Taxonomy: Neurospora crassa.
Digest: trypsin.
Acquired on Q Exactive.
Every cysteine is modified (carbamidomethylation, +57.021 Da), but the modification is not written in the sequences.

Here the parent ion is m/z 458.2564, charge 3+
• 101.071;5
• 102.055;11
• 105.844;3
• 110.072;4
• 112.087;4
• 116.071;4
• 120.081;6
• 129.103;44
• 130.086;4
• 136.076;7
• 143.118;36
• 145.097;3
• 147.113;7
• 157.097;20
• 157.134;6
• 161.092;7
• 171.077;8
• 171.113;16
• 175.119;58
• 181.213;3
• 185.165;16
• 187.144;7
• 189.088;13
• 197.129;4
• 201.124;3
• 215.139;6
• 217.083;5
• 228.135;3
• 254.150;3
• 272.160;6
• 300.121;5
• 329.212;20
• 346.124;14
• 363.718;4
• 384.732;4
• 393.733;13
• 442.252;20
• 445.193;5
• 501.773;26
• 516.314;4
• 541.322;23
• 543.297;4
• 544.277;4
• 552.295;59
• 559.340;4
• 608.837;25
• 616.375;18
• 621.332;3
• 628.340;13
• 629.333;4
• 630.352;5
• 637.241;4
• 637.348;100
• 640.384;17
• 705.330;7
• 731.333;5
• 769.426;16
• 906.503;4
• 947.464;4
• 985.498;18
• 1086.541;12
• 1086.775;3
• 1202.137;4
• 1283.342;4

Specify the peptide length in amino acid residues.
Its length is 12 residues.

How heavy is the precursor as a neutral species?
Using (m/z − 1.00728) × 3, the mass is 1371.747 Da.

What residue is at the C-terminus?
The residue is arginine (R).

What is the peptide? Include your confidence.
1. VGLTSEEVVQRR - 0.99

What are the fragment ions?
y1 +R = 175.12; y5++ = 329.21; y6++ +E = 393.73; y8++ +SE = 501.77; y9++ +T = 552.30; y10++ +L = 608.84; y11++ +G = 637.35; b2 +VG = 157.10; y3-NH3 = 442.25; y4-NH3 = 541.32; y5-NH3 = 640.38; y6-NH3 = 769.43; y6-H2O++ = 384.73; y11-H2O++ = 628.34; a2 = 129.10; int GL-CO = 143.12; int TS-CO = 161.09; int TS-H2O = 171.08; int GL = 171.11; int LT-CO = 187.14; int TS = 189.09; int LT-H2O = 197.13; int LT = 215.14; int SE = 217.08; int VQ = 228.14; int GLT-H2O = 254.15; int GLT = 272.16; int SEE = 346.12; int SEEV = 445.19; imm. Q = 101.07; imm. E = 102.06; imm. R-NH3 = 112.09

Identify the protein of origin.
Plasma membrane ATPase (pma-1, P07038), residues 86 to 97.

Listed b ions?
b2.

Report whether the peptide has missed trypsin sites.
1 left uncut: after R11.

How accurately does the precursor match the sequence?
With a calculated m/z of 458.2563, the error comes to +0.3 ppm.